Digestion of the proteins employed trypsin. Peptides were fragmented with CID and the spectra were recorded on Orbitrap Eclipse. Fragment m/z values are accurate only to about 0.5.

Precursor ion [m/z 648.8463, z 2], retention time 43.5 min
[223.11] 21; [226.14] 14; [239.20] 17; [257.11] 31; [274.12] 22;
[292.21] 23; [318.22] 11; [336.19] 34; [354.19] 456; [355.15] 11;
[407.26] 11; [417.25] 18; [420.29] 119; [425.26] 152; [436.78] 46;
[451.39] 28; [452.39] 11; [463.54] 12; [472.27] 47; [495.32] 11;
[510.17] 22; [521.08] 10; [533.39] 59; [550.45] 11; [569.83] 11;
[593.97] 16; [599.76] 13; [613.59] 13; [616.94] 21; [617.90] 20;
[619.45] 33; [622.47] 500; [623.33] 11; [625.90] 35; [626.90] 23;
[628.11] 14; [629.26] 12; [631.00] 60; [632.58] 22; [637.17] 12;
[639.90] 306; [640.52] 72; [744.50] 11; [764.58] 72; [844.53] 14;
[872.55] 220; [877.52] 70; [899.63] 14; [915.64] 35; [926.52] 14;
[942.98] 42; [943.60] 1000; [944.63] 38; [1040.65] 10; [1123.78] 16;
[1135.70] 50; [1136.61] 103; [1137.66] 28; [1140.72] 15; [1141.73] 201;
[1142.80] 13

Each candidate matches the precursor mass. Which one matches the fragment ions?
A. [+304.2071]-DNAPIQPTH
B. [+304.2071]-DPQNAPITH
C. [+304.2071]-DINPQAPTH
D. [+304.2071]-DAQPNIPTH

The answer is [+304.2071]-DINPQAPTH, option C. Matched b and y ion counts: 7 for A, 5 for B, 12 for C and 8 for D.

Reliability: near certain
Annotated peaks:
b6	943.60
y3	354.19
prec-H2O++	639.90
b5	872.55
b8	1141.73
y4	425.26
b1	420.29
y8	877.52
b2	533.39
b6 M+1	944.63
a6	915.64
y3-H2O	336.19
a3	619.45
y2	257.11
b8 M+1	1142.80
b4	744.50
y3 M+1	355.15
b7	1040.65